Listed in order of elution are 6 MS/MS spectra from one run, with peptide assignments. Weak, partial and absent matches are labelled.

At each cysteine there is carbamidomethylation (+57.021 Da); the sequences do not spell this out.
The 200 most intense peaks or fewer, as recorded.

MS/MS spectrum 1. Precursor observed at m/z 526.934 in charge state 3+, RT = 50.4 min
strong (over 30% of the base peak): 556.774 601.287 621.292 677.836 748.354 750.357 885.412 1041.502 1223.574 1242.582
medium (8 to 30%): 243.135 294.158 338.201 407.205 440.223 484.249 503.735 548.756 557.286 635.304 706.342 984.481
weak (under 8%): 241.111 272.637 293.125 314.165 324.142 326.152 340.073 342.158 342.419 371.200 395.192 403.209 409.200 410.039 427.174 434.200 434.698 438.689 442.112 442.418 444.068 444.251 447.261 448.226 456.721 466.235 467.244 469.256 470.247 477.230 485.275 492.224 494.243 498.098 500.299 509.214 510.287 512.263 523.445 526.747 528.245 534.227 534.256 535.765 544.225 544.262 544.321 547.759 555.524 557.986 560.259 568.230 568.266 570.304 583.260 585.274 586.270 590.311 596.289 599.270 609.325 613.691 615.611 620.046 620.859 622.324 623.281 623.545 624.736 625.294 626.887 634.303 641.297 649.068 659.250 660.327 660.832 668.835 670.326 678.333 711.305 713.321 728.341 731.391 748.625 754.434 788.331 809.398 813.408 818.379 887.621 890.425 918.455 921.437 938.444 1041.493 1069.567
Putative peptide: E(-18.01)LLEAGVHFGHMTR [medium, 75%] or anything else [very low, 25%]
Measured neutral mass: 1577.780 Da
Explained peaks: 243.14 internal LE | 272.64 y(4)++ | 294.16 internal GVH | 407.21 y(3)+ | 427.17 internal GHMT | 434.20 y(7)-H2O++ | 434.70 y(7)-NH3++ | 467.24 b(4)+ | 544.26 y(4)+ | 556.77 y(10)++ | 601.29 y(5)+ | 621.29 y(11)++ | 668.84 y(12)-H2O++ | 677.84 y(12)++ | 678.33 y(12)++ iso1 | 748.35 y(6)+ | 885.41 y(7)+ | 984.48 y(8)+ | 1041.50 y(9)+ | 1223.57 y(11)-H2O+

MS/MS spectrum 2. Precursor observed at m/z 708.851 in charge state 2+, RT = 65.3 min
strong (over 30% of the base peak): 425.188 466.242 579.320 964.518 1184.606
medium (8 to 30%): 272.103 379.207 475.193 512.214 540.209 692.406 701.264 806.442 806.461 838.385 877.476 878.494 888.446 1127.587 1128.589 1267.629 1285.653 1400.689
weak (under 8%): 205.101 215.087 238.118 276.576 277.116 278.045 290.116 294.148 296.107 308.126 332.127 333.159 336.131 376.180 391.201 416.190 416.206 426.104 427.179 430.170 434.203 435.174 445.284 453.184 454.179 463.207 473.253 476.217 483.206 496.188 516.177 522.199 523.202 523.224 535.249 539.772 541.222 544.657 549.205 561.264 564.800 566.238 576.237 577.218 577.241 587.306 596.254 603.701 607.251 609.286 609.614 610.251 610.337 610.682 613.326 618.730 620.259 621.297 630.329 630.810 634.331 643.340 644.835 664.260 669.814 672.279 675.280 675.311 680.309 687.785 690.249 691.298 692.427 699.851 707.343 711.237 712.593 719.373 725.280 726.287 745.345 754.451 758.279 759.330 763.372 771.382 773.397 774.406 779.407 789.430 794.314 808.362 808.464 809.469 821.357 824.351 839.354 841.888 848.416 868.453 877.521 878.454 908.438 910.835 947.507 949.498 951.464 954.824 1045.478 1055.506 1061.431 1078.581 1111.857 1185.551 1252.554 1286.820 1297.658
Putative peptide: MTGYSANLISGFR [high, 99%]
Calculated monoisotopic mass: 1415.6867 Da | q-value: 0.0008 | Measured neutral mass: 1415.687 Da
Explained peaks: 205.10 a(2)+ | 215.09 b(2)-H2O+ | 272.10 b(3)-H2O+ | 290.12 b(3)+ | 308.13 internal GYS | 379.21 y(3)+ | 425.19 a(4)+ | 435.17 b(4)-H2O+ | 453.18 b(4)+ | 466.24 y(4)+ | 512.21 a(5)+ | 522.20 b(5)-H2O+ | 540.21 b(5)+ | 579.32 y(5)+ | 634.33 y(12)-H2O++ | 643.34 y(12)++ | 692.41 y(6)+ | 699.85 precursor-H2O++ | 725.28 b(7)+ | 789.43 y(7)-NH3+ | 806.46 y(7)+ | 821.36 b(8)-NH3+ | 838.39 b(8)+ | 877.48 y(8)+ | 947.51 y(9)-NH3+ | 951.46 b(9)+ | 964.52 y(9)+ | 1127.59 y(10)+ | 1128.59 y(10)+ iso1 | 1184.61 y(11)+ | 1267.63 y(12)-H2O+ | 1285.65 y(12)+

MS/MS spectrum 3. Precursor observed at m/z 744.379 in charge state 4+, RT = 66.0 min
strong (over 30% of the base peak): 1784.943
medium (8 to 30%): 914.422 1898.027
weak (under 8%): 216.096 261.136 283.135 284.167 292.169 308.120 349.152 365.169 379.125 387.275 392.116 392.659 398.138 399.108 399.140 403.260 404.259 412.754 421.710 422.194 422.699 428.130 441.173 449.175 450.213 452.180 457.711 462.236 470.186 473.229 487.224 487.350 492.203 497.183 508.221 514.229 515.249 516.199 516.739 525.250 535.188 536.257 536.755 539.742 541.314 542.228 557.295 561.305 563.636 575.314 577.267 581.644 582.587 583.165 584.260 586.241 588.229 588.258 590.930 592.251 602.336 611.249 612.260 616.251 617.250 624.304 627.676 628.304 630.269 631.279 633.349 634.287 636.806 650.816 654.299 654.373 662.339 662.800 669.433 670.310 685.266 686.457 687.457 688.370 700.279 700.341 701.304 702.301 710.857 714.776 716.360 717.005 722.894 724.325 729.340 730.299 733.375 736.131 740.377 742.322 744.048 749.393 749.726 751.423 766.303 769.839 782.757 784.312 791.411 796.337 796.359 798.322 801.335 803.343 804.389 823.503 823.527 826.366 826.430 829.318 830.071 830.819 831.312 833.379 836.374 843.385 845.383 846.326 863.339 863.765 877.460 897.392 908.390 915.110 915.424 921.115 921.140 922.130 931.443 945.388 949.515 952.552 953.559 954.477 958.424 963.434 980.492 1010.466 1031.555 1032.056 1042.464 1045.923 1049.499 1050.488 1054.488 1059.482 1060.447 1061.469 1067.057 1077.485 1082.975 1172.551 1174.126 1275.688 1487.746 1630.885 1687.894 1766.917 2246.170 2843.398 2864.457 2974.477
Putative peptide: LTN(+0.98)GNEVNAYIPGEGHNLQEHSIVLVR [medium, 70%] or LTNGN(+0.98)EVNAYIPGEGHNLQEHSIVLVR [very low, 15%] or anything else [very low, 15%]
The site of the modification is ambiguous.
Measured neutral mass: 2973.487 Da
Explained peaks (top candidate): 349.15 internal NAY | 387.28 y(3)+ | 403.26 y(7)-H2O++ | 462.24 internal NAYI | 592.25 internal PGEGHN | 612.26 b(6)-H2O+ | 630.27 b(6)+ | 633.35 y(17)+++ | 654.37 y(11)++ | 669.43 y(6)-NH3+ | 686.46 y(6)+ | 722.89 y(12)++ | 729.34 b(7)+ | 749.39 y(20)+++ | 749.73 y(20)+++ iso1 | 751.42 y(13)++ | 823.53 y(7)+ | 826.37 b(8)-NH3+ | 843.39 b(8)+ | 897.39 b(9)-NH3+ | 914.42 b(9)+ | 915.42 b(9)+ iso1 | 949.52 y(17)++ | 952.55 y(8)+ | 953.56 y(8)+ iso1 | 954.48 y(26)+++ | 1059.48 b(10)-H2O+ | 1060.45 b(10)-NH3+ | 1077.49 b(10)+ | 1172.55 b(11)-H2O+ | 1487.75 precursor++ | 1630.89 y(14)+ | 1687.89 y(15)+ | 1766.92 y(16)-H2O+ | 1784.94 y(16)+ | 1898.03 y(17)+ | 2246.17 y(20)+ | 2843.40 y(26)-H2O+

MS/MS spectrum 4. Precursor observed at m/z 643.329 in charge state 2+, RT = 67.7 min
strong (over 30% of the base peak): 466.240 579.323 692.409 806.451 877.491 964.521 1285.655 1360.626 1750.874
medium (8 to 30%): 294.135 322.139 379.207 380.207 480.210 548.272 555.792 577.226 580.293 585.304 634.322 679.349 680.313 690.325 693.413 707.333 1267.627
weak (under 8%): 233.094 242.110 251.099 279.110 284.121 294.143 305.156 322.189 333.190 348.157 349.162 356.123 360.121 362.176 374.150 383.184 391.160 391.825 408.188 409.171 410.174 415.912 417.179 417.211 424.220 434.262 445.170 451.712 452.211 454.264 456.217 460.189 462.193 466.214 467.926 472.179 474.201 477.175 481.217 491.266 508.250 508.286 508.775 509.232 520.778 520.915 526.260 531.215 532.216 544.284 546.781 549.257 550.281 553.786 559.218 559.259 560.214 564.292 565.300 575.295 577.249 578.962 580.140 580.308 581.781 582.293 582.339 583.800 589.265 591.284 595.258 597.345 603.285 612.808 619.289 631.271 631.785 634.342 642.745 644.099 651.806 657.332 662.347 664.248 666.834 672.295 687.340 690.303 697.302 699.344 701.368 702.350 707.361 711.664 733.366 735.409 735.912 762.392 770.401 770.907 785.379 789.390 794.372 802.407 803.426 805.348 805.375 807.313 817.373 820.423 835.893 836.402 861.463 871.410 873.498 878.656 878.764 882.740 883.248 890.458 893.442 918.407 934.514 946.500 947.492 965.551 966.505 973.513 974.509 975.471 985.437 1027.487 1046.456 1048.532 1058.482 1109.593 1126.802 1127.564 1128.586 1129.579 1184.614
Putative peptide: TGYSANLISGFR [high, 99%]
Calculated monoisotopic mass: 1284.6463 Da | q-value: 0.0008 | Measured neutral mass: 1284.643 Da
Explained peaks: 294.14 a(3)+ | 305.16 y(2)-NH3+ | 322.14 b(3)+ | 322.19 y(2)+ | 362.18 y(3)-NH3+ | 379.21 y(3)+ | 391.16 b(4)-H2O+ | 409.17 b(4)+ | 452.21 a(5)+ | 462.19 b(5)-H2O+ | 466.24 y(4)+ | 480.21 b(5)+ | 481.22 b(5)+ iso1 | 555.79 y(10)-NH3++ | 564.29 y(10)++ | 577.23 b(6)-NH3+ | 579.32 y(5)+ | 583.80 y(11)-H2O++ | 634.32 precursor-H2O++ | 690.30 b(7)-NH3+ | 692.41 y(6)+ | 693.41 y(6)+ iso1 | 707.33 b(7)+ | 802.41 b(8)-H2O+ | 806.45 y(7)+ | 820.42 b(8)+ | 877.49 y(8)+ | 946.50 y(9)-H2O+ | 947.49 y(9)-NH3+ | 964.52 y(9)+ | 1109.59 y(10)-H2O+ | 1127.56 y(10)+ | 1184.61 y(11)+ | 1285.66 precursor+

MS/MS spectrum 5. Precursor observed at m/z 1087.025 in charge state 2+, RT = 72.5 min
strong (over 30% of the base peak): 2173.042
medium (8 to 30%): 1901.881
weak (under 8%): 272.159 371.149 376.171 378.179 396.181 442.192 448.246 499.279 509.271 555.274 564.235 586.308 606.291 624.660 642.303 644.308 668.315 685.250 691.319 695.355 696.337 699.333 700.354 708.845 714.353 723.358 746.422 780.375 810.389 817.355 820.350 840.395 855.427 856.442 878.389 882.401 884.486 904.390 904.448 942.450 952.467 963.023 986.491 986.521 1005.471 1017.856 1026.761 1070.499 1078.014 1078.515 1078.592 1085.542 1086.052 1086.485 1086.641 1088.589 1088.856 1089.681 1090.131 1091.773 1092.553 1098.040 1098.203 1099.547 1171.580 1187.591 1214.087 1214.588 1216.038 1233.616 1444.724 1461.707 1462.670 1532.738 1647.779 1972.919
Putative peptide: ISAPSADAPMFVMGVNHETAK [fairly high, 90%]
Calculated monoisotopic mass: 2172.0344 Da | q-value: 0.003 | Measured neutral mass: 2172.035 Da
Explained peaks: 272.16 b(3)+ | 378.18 internal MFV | 442.19 internal PSADA | 509.27 b(6)-H2O+ | 642.30 b(7)+ | 699.33 y(6)+ | 810.39 b(9)+ | 855.43 y(8)+ | 942.45 y(18)-H2O++ | 1070.50 b(11)-H2O+ | 1078.01 precursor-H2O++ | 1078.52 precursor-NH3++ | 1901.88 y(18)+ | 1972.92 y(19)+ | 2173.04 precursor+

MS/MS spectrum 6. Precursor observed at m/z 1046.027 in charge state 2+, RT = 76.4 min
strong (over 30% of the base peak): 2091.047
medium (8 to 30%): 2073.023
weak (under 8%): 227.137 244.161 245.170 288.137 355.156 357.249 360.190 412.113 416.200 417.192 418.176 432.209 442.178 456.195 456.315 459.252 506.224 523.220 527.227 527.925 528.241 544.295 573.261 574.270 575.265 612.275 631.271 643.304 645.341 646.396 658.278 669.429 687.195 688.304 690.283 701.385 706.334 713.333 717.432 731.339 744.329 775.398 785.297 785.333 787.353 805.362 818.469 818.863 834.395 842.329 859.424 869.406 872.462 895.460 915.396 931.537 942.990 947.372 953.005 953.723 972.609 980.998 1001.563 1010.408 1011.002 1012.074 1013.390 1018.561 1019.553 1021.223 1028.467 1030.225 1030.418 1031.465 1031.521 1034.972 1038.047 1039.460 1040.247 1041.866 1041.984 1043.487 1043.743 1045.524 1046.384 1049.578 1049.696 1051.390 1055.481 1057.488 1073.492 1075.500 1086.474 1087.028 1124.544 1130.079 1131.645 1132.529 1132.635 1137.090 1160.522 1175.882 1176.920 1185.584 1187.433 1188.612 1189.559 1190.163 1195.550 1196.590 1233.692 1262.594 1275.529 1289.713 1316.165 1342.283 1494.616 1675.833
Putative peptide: MGLN(+0.98)GVDNGTISFDNVVIPK [very low, 35%] or MGLNGVDN(+0.98)GTISFDNVVIPK [very low, 25%] or anything else [low, 40%]
The site of the modification is ambiguous.
Measured neutral mass: 2090.039 Da
Explained peaks (top candidate): 227.14 y(2)-NH3+ | 244.16 y(2)+ | 357.25 y(3)+ | 456.20 b(5)-H2O+ | 456.32 y(4)+ | 573.26 b(6)+ | 669.43 y(6)+ | 688.30 b(7)+ | 842.33 b(9)-NH3+ | 895.46 y(17)++ | 931.54 y(8)+ | 942.99 y(18)-H2O++ | 1018.56 y(9)+ | 1055.48 b(11)-H2O+ | 1073.49 b(11)+ | 1131.65 y(10)+ | 1132.53 a(12)+ | 1160.52 b(12)+ | 1289.71 y(12)+ | 2091.05 precursor+

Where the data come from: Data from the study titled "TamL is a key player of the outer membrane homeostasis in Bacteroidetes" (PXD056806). The sample material stems from Flavobacterium johnsoniae. Sample details: medium: CYE medium. Digestion was done with trypsin. Acquisition instrument: timsTOF Pro.